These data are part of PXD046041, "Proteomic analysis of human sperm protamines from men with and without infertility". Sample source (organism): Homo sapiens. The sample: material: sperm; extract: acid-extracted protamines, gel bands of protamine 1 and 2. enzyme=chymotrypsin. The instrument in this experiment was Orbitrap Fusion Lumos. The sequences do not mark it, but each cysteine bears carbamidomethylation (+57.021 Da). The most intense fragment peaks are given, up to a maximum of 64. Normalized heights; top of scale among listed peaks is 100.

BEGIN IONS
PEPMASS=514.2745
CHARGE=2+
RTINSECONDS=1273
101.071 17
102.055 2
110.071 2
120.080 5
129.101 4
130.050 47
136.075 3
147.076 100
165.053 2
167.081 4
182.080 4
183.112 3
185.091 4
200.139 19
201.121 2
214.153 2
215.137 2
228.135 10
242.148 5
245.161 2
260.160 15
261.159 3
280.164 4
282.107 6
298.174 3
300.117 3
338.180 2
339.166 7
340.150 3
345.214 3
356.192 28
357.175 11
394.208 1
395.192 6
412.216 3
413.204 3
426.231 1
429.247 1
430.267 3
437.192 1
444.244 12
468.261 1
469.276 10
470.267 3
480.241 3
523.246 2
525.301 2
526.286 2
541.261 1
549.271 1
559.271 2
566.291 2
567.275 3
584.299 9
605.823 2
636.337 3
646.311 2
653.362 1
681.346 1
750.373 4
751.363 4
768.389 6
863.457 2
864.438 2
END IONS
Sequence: NLQIDPSIQ, 99%
Mass error: -0.1 ppm
Intensity explained: 83%
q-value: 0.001
Measured neutral mass: 1026.534 Da
Stretches of unproven order: N1-L2
Explained peaks: 101.071: Imm-Q, 130.050: y1-NH3, 147.076: y1, 167.081: PS-H2O internal, 183.112: SI-H2O internal, 185.091: PS internal, 200.139: a2, 201.121: SI internal, 228.135: b2, 242.148: y2-H2O, 260.160: y2, 280.164: PSI-H2O internal, 282.107: DPS-H2O internal, 298.174: PSI internal, 300.117: DPS internal, 338.180: b3-H2O, 339.166: b3-NH3, 356.192: b3, 357.175: QID internal, 413.204: IDPS internal, 426.231: y4-H2O, 444.244: y4, 469.276: b4, 541.261: y5-H2O, 559.271: y5, 566.291: b5-H2O, 567.275: b5-NH3, 584.299: b5, 653.362: a6, 681.346: b6, 750.373: b7-H2O, 751.363: b7-NH3, 768.389: b7, 863.457: b8-H2O, 864.438: b8-NH3